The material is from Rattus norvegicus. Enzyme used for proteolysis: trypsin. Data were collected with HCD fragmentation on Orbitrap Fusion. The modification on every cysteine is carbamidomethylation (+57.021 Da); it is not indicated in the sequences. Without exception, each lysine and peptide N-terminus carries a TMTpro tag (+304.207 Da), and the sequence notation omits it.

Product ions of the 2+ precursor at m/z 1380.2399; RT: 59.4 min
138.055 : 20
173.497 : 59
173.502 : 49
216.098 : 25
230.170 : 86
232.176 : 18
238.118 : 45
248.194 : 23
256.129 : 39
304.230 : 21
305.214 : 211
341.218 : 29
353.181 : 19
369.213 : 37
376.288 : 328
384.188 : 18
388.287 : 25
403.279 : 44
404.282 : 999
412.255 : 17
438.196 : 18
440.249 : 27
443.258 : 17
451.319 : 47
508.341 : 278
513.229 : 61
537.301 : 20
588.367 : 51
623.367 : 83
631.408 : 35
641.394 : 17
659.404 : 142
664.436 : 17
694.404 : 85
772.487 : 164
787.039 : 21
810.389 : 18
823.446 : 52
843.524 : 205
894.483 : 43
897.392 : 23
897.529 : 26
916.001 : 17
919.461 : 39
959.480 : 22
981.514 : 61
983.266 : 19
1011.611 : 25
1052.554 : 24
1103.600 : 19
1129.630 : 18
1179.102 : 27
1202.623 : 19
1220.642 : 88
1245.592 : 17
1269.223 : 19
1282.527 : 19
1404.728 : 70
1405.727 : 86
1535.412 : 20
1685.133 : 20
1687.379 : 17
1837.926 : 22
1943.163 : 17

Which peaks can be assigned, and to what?
451.319 = y_1, 508.341 = y_2, 623.367 = y_3, 694.404 = y_4, 823.446 = y_5, 894.483 = y_6, 981.514 = y_7, 1052.554 = y_8, 1220.642 = y_10, 1404.728 = y_12, 404.282 = b_1, 588.367 = b_3, 659.404 = b_4, 772.487 = b_5, 843.524 = b_6, 1011.611 = b_8, 1202.623 = y_10-H2O, 641.394 = b_4-H2O, 376.288 = a_1, 631.408 = a_4, 216.098 = SQ internal, 238.118 = PSA-H2O internal, 256.129 = PSA internal, 353.181 = PSPA internal, 369.213 = PSAL internal, 384.188 = PASQ internal, 440.249 = PSALA internal, 513.229 = PASQE internal, 537.301 = PSALAP internal, 305.214 = intact tag, 1405.727 = y_12 iso1

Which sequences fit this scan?
VPSALAPASQEPSPAASAEADGK, 0.99